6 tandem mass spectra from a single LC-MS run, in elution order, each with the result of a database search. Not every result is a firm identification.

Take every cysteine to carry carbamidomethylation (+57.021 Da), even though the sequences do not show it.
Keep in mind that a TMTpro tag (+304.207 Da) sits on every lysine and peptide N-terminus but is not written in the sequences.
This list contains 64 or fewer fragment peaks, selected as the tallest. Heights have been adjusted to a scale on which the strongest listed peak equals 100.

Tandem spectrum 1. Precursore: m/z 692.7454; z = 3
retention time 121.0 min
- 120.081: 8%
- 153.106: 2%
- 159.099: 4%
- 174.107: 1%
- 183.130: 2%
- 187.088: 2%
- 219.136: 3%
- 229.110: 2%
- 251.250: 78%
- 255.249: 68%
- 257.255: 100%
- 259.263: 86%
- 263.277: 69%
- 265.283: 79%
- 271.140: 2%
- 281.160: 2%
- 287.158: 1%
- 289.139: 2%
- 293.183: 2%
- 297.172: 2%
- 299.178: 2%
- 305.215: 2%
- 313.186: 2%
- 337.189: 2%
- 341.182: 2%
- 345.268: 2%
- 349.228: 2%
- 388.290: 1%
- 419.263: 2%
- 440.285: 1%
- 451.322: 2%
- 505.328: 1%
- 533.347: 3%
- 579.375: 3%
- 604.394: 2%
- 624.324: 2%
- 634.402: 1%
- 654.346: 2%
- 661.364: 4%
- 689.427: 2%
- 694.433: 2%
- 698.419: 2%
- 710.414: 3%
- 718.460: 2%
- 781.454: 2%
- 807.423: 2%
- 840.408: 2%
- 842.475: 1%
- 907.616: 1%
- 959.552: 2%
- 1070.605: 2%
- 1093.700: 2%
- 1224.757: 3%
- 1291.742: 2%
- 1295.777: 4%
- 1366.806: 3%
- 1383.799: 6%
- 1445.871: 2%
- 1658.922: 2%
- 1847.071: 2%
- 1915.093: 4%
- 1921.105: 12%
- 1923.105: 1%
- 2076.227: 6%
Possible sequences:
#1 LKGWMAAMQK [highly likely, 90%]
Monoisotopic mass: 2075.2205 Da
Order taken from the database: K2-G3
Peak assignments:
- 120.081: 8% n/a
- 153.106: 2% n/a
- 159.099: 4% n/a
- 174.107: 1% n/a
- 183.130: 2% n/a
- 187.088: 2% n/a
- 219.136: 3% n/a
- 229.110: 2% n/a
- 251.250: 78% n/a
- 255.249: 68% n/a
- 257.255: 100% n/a
- 259.263: 86% n/a
- 263.277: 69% n/a
- 265.283: 79% n/a
- 271.140: 2% n/a
- 281.160: 2% n/a
- 287.158: 1% n/a
- 289.139: 2% n/a
- 293.183: 2% n/a
- 297.172: 2% n/a
- 299.178: 2% n/a
- 305.215: 2% cleaved tag
- 313.186: 2% n/a
- 337.189: 2% n/a
- 341.182: 2% n/a
- 345.268: 2% n/a
- 349.228: 2% n/a
- 388.290: 1% n/a
- 419.263: 2% n/a
- 440.285: 1% n/a
- 451.322: 2% y1
- 505.328: 1% n/a
- 533.347: 3% n/a
- 579.375: 3% y2
- 604.394: 2% n/a
- 624.324: 2% n/a
- 634.402: 1% n/a
- 654.346: 2% n/a
- 661.364: 4% n/a
- 689.427: 2% n/a
- 694.433: 2% n/a
- 698.419: 2% n/a
- 710.414: 3% y3
- 718.460: 2% n/a
- 781.454: 2% y4
- 807.423: 2% n/a
- 840.408: 2% n/a
- 842.475: 1% n/a
- 907.616: 1% b3
- 959.552: 2% n/a
- 1070.605: 2% n/a
- 1093.700: 2% b4
- 1224.757: 3% b5
- 1291.742: 2% n/a
- 1295.777: 4% b6
- 1366.806: 3% b7
- 1383.799: 6% n/a
- 1445.871: 2% n/a
- 1658.922: 2% y9
- 1847.071: 2% n/a
- 1915.093: 4% n/a
- 1921.105: 12% n/a
- 1923.105: 1% n/a
- 2076.227: 6% precursor

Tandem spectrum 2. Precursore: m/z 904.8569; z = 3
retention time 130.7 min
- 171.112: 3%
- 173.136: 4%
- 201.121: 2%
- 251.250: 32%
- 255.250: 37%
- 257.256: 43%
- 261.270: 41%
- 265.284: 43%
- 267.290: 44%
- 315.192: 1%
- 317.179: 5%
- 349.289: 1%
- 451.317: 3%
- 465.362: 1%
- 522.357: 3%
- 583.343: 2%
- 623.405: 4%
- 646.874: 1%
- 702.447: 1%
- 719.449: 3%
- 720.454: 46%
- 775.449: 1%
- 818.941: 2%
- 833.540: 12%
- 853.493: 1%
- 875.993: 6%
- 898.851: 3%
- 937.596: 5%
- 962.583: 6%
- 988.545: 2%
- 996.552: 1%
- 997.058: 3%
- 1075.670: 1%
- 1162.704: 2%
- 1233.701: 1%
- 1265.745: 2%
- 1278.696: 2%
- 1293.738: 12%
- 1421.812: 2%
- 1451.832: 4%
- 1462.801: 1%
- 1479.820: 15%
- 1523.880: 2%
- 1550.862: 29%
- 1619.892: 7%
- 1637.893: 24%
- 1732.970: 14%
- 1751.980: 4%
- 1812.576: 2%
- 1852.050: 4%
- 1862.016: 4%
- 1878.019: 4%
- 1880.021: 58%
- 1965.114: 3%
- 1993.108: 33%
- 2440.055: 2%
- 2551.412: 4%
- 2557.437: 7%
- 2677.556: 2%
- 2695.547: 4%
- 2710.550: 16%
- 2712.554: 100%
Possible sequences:
#1 KAEPMQWASLELPTAK [almost certain, 99%]
Monoisotopic mass: 2711.5502 Da
Order taken from the database: K1-E3, P4-M5
Peak assignments:
- 171.112: 3% n/a
- 173.136: 4% n/a
- 201.121: 2% internal SL
- 251.250: 32% n/a
- 255.250: 37% n/a
- 257.256: 43% n/a
- 261.270: 41% n/a
- 265.284: 43% n/a
- 267.290: 44% n/a
- 315.192: 1% n/a
- 317.179: 5% n/a
- 349.289: 1% n/a
- 451.317: 3% y1
- 465.362: 1% n/a
- 522.357: 3% y2
- 583.343: 2% b5(2+)
- 623.405: 4% y3
- 646.874: 1% n/a
- 702.447: 1% y4-H2O
- 719.449: 3% n/a
- 720.454: 46% y4
- 775.449: 1% n/a
- 818.941: 2% n/a
- 833.540: 12% y5
- 853.493: 1% n/a
- 875.993: 6% b10(2+)
- 898.851: 3% precursor-H2O(3+)
- 937.596: 5% b3
- 962.583: 6% y6
- 988.545: 2% n/a
- 996.552: 1% n/a
- 997.058: 3% b12(2+)
- 1075.670: 1% y7
- 1162.704: 2% y8
- 1233.701: 1% n/a
- 1265.745: 2% a6
- 1278.696: 2% n/a
- 1293.738: 12% b6
- 1421.812: 2% n/a
- 1451.832: 4% a7
- 1462.801: 1% b7-NH3
- 1479.820: 15% b7
- 1523.880: 2% n/a
- 1550.862: 29% b8
- 1619.892: 7% b9-H2O
- 1637.893: 24% b9
- 1732.970: 14% b10-H2O
- 1751.980: 4% n/a
- 1812.576: 2% n/a
- 1852.050: 4% n/a
- 1862.016: 4% b11-H2O
- 1878.019: 4% n/a
- 1880.021: 58% b11
- 1965.114: 3% a12
- 1993.108: 33% b12
- 2440.055: 2% n/a
- 2551.412: 4% n/a
- 2557.437: 7% n/a
- 2677.556: 2% n/a
- 2695.547: 4% n/a
- 2710.550: 16% n/a
- 2712.554: 100% precursor

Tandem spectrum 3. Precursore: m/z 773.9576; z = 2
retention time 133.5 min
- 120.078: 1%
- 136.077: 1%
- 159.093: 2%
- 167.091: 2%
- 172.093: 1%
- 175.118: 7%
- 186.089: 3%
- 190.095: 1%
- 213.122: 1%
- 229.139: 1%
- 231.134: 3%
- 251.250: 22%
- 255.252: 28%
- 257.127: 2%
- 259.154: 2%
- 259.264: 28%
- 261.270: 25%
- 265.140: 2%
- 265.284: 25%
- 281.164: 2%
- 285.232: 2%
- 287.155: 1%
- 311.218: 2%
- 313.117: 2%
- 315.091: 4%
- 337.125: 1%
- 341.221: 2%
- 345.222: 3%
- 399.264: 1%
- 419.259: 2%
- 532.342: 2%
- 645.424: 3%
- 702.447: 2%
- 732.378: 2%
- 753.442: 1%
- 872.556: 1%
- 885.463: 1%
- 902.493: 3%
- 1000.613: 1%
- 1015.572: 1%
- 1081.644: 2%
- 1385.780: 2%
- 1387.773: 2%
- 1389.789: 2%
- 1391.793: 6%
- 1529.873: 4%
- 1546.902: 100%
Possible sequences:
#1 NLLGLGQQMLR [highly likely, 90%]
Monoisotopic mass: 1545.8986 Da
Species: Cricetulus griseus
Order taken from the database: Q8-L10
Peak assignments:
- 120.078: 1% n/a
- 136.077: 1% n/a
- 159.093: 2% n/a
- 167.091: 2% n/a
- 172.093: 1% n/a
- 175.118: 7% y1
- 186.089: 3% n/a
- 190.095: 1% n/a
- 213.122: 1% n/a
- 229.139: 1% n/a
- 231.134: 3% n/a
- 251.250: 22% n/a
- 255.252: 28% n/a
- 257.127: 2% n/a
- 259.154: 2% n/a
- 259.264: 28% n/a
- 261.270: 25% n/a
- 265.140: 2% n/a
- 265.284: 25% n/a
- 281.164: 2% n/a
- 285.232: 2% n/a
- 287.155: 1% n/a
- 311.218: 2% n/a
- 313.117: 2% n/a
- 315.091: 4% n/a
- 337.125: 1% n/a
- 341.221: 2% n/a
- 345.222: 3% n/a
- 399.264: 1% n/a
- 419.259: 2% b1
- 532.342: 2% b2
- 645.424: 3% b3
- 702.447: 2% b4
- 732.378: 2% y6
- 753.442: 1% n/a
- 872.556: 1% b6
- 885.463: 1% y8-NH3
- 902.493: 3% y8
- 1000.613: 1% b7
- 1015.572: 1% y9
- 1081.644: 2% n/a
- 1385.780: 2% n/a
- 1387.773: 2% n/a
- 1389.789: 2% n/a
- 1391.793: 6% n/a
- 1529.873: 4% n/a
- 1546.902: 100% precursor

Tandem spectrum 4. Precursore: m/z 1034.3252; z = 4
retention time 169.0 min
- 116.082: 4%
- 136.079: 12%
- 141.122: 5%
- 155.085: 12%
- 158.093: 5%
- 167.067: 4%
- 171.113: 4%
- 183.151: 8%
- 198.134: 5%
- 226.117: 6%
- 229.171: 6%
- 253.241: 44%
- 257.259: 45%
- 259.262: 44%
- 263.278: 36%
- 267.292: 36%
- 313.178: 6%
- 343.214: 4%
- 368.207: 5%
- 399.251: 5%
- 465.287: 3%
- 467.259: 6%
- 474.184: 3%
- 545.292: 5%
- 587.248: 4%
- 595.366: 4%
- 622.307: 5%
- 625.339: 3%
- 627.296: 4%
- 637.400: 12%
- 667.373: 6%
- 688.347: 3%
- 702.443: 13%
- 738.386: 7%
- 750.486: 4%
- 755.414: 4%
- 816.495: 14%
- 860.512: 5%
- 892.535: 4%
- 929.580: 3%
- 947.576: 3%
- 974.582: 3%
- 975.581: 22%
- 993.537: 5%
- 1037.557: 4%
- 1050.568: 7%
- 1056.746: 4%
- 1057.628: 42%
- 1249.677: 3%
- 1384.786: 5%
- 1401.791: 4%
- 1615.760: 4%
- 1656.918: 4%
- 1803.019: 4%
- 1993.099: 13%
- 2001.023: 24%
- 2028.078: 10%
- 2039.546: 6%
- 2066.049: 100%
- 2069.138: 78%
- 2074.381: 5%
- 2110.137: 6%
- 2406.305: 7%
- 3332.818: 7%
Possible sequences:
#1 QGLVNLQPSQASGPLQALPQAAVCPTDLPQLWK [highly likely, 90%]
Monoisotopic mass: 4133.2593 Da
Species: Cricetulus griseus
Order taken from the database: Q1-V4, P8-L18, P19-C24, P25-L28, P29-Q30, W32-K33
Peak assignments:
- 116.082: 4% n/a
- 136.079: 12% n/a
- 141.122: 5% n/a
- 155.085: 12% n/a
- 158.093: 5% n/a
- 167.067: 4% n/a
- 171.113: 4% n/a
- 183.151: 8% n/a
- 198.134: 5% n/a
- 226.117: 6% n/a
- 229.171: 6% n/a
- 253.241: 44% n/a
- 257.259: 45% n/a
- 259.262: 44% n/a
- 263.278: 36% n/a
- 267.292: 36% n/a
- 313.178: 6% n/a
- 343.214: 4% n/a
- 368.207: 5% n/a
- 399.251: 5% n/a
- 465.287: 3% n/a
- 467.259: 6% n/a
- 474.184: 3% n/a
- 545.292: 5% n/a
- 587.248: 4% n/a
- 595.366: 4% n/a
- 622.307: 5% n/a
- 625.339: 3% n/a
- 627.296: 4% n/a
- 637.400: 12% y2
- 667.373: 6% n/a
- 688.347: 3% n/a
- 702.443: 13% b4
- 738.386: 7% n/a
- 750.486: 4% y3
- 755.414: 4% n/a
- 816.495: 14% b5
- 860.512: 5% n/a
- 892.535: 4% n/a
- 929.580: 3% b6
- 947.576: 3% n/a
- 974.582: 3% n/a
- 975.581: 22% y5
- 993.537: 5% n/a
- 1037.557: 4% n/a
- 1050.568: 7% n/a
- 1056.746: 4% n/a
- 1057.628: 42% b7
- 1249.677: 3% n/a
- 1384.786: 5% y9-NH3
- 1401.791: 4% y9
- 1615.760: 4% n/a
- 1656.918: 4% n/a
- 1803.019: 4% n/a
- 1993.099: 13% n/a
- 2001.023: 24% n/a
- 2028.078: 10% y15
- 2039.546: 6% n/a
- 2066.049: 100% n/a
- 2069.138: 78% n/a
- 2074.381: 5% n/a
- 2110.137: 6% n/a
- 2406.305: 7% n/a
- 3332.818: 7% n/a

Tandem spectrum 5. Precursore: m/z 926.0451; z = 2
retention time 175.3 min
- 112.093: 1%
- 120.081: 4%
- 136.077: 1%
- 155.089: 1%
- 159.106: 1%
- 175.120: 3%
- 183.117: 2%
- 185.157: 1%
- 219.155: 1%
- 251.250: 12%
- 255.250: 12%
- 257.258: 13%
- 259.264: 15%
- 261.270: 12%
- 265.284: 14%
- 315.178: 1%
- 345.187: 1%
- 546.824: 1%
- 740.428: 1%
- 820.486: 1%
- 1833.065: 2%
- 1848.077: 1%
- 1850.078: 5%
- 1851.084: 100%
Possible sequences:
#1 VQSILVNIFGGIMR [about even, 60%]
#2 none of these [about even, 40%]
Peak assignments:
- 112.093: 1% n/a
- 120.081: 4% F immonium
- 136.077: 1% n/a
- 155.089: 1% n/a
- 159.106: 1% n/a
- 175.120: 3% y1
- 183.117: 2% n/a
- 185.157: 1% n/a
- 219.155: 1% n/a
- 251.250: 12% n/a
- 255.250: 12% n/a
- 257.258: 13% n/a
- 259.264: 15% n/a
- 261.270: 12% n/a
- 265.284: 14% n/a
- 315.178: 1% n/a
- 345.187: 1% n/a
- 546.824: 1% n/a
- 740.428: 1% n/a
- 820.486: 1% n/a
- 1833.065: 2% n/a
- 1848.077: 1% n/a
- 1850.078: 5% n/a
- 1851.084: 100% precursor

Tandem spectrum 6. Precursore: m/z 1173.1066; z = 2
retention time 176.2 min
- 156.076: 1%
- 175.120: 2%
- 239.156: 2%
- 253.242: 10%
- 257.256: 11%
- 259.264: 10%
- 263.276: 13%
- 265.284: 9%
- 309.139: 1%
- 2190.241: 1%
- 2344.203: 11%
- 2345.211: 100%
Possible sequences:
#1 QNLFQEADDFLSTFLPR [about even, 60%]
#2 none of these [about even, 40%]
Peak assignments:
- 156.076: 1% n/a
- 175.120: 2% y1
- 239.156: 2% n/a
- 253.242: 10% n/a
- 257.256: 11% n/a
- 259.264: 10% n/a
- 263.276: 13% n/a
- 265.284: 9% n/a
- 309.139: 1% n/a
- 2190.241: 1% n/a
- 2344.203: 11% n/a
- 2345.211: 100% precursor

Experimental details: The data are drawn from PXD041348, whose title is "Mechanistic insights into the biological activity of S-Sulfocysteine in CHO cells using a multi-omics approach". Species sampled: Cricetulus griseus. The proteins underwent trypsin digestion. Spectra were acquired on timsTOF Pro.